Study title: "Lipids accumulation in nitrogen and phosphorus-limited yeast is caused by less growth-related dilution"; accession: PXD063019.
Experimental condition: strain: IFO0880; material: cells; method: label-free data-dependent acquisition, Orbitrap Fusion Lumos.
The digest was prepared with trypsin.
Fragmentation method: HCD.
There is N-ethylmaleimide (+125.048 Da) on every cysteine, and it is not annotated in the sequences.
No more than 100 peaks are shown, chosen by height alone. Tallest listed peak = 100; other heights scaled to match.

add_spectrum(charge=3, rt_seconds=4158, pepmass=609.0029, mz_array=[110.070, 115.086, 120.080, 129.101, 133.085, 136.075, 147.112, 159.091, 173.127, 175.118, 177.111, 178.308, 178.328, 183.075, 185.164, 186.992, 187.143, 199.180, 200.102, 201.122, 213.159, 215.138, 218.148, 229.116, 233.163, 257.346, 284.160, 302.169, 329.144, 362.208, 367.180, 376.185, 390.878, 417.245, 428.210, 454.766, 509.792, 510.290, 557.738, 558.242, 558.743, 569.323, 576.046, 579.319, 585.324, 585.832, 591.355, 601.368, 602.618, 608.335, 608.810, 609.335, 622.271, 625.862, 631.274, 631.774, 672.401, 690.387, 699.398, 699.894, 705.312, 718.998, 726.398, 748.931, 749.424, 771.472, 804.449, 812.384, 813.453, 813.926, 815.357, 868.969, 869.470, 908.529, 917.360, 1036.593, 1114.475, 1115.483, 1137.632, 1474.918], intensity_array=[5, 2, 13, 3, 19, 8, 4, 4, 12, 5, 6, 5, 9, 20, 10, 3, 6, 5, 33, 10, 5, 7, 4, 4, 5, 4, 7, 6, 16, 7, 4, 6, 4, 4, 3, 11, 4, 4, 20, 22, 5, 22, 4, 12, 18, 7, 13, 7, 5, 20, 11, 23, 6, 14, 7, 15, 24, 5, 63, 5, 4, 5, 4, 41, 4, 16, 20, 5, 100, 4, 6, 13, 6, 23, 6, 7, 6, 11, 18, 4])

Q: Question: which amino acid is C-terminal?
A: Residue: arginine (R).

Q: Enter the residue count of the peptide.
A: The peptide has 16 residues.

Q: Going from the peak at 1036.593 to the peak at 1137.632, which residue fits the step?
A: gap=101.039; residue=threonine (T); residue mass=101.048

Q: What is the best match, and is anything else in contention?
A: AQEVFITQHVAAIIER (firm)

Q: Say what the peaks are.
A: imm(H) = 110.070 | imm(F) = 120.080 | y1 = 175.118 | b2-NH3 = 183.075 | int(IT-CO) = 187.143 | b2 = 200.102 | int(EV-CO) = 201.122 | int(IT) = 215.138 | int(EV) = 229.116 | b3 = 329.144 | int(FIT) = 362.208 | int(EVF) = 376.185 | y3 = 417.245 | b4 = 428.210 | y8^2+ = 454.766 | y9-H2O^2+ = 509.792 | y9-H2O^2+ isotope = 510.290 | y10^2+ = 569.323 | y15^3+ = 585.324 | y5 = 601.368 | y11^2+ = 625.862 | y6 = 672.401 | y12-H2O^2+ = 690.387 | y12^2+ = 699.398 | y12^2+ isotope = 699.894 | y13^2+ = 748.931 | y7 = 771.472 | y14-H2O^2+ = 804.449 | y14^2+ = 813.453 | y15-NH3^2+ = 868.969 | y15-NH3^2+ isotope = 869.470 | y8 = 908.529 | y9 = 1036.593 | y10 = 1137.632